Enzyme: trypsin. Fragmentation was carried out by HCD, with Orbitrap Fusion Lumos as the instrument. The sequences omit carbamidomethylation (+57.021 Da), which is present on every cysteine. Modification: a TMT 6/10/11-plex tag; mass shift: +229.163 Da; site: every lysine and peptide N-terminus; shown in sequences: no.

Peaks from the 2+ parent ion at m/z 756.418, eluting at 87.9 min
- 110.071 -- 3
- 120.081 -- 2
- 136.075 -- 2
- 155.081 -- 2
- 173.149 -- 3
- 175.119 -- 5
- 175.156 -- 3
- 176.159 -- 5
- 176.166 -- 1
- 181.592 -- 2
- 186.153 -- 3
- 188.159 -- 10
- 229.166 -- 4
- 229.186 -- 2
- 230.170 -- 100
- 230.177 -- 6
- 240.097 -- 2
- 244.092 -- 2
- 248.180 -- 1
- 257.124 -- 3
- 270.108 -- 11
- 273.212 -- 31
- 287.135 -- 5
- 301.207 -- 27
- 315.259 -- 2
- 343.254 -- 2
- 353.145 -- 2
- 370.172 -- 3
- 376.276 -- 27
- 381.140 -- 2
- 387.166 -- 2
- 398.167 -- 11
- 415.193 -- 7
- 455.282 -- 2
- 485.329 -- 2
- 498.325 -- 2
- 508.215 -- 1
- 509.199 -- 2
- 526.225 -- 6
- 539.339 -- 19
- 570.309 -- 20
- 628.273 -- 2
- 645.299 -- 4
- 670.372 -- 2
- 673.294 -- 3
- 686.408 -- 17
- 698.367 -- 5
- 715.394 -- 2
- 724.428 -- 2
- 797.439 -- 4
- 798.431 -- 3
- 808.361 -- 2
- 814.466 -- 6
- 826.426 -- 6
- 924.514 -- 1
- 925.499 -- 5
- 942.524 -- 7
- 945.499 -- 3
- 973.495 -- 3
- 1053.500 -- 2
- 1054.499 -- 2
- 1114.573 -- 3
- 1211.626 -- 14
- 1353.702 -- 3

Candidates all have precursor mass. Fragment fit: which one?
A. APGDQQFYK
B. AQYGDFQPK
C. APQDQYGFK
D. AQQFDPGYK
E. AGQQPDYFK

APGDQQFYK, choice A. The b and y ion matches total 13 for A, 3 for B, 4 for C, 5 for D and 5 for E.

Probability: 99%
Marked peaks: y1 (376.276), y2 (539.339), y3 (686.408), y4 (814.466), y5 (942.524), y7 (1114.573), y8 (1211.626), b1 (301.207), b3 (455.282), b4 (570.309), b5 (698.367), b6 (826.426), b7 (973.495), y4-17 (797.439), y5-17 (925.499), a1 (273.212), a5 (670.372), a6 (798.431), a7 (945.499), internal-PG (155.081), internal-DQ (244.092), internal-QQ (257.124), internal-PGD (270.108), internal-PGDQ (398.167), internal-PGDQQ (526.225), internal-PGDQQF (673.294), immonium F (120.081), immonium Y (136.075), intact tag (230.170)